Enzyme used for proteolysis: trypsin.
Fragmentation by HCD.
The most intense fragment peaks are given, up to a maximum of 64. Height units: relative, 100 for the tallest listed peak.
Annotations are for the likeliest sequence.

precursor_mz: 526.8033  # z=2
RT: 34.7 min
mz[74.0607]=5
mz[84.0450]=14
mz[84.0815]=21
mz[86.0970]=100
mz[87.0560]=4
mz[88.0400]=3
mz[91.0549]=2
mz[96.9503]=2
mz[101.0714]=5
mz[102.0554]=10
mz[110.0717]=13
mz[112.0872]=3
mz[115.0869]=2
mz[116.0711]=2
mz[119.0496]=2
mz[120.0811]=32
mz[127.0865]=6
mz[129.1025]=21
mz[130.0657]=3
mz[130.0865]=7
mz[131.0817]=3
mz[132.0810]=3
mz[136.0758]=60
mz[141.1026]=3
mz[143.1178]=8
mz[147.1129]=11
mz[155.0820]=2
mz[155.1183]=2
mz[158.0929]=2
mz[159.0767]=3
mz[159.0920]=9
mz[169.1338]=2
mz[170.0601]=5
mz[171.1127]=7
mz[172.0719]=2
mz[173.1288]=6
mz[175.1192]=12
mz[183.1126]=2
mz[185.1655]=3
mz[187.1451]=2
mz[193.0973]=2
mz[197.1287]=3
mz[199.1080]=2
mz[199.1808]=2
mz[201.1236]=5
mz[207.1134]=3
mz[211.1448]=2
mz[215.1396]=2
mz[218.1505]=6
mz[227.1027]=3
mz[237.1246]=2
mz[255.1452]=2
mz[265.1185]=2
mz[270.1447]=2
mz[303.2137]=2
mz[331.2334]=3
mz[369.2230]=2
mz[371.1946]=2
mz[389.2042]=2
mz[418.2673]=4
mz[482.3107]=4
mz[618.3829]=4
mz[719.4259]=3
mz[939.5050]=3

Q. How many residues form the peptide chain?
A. Its length is 10 residues.

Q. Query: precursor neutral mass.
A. 1051.592 Da, from (m/z − 1.00728) × 2.

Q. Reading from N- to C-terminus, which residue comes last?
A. K = lysine.

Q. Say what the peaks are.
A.
147.1129	y(1) +K
218.1505	y(2) +A
331.2334	y(3) +L
418.2673	y(4) +S
618.3829	y(6) +SL
719.4259	y(7) +T
939.5050	y(9) +GY
171.1127	b(2) +LG
129.1025	y(1)-H2O
130.0865	y(1)-NH3
201.1236	y(2)-NH3
143.1178	a(2)
237.1246	int(YT-CO)
265.1185	int(YT)
389.2042	int(TSLS)
74.0607	immonium T
84.0815	immonium K-NH3
86.0970	immonium L/I
136.0758	immonium Y

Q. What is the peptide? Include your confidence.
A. LGYTSLSLAK
Chance of being right: 99%

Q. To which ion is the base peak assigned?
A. The annotation at m/z 86.0970 is immonium L/I, which stands for the immonium ion of leucine or isoleucine.

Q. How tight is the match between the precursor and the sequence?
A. The calculated m/z equals 526.8030; accordingly, the error equals +0.7 ppm.

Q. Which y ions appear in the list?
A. y1, y2, y3, y4, y6, y7 and y9.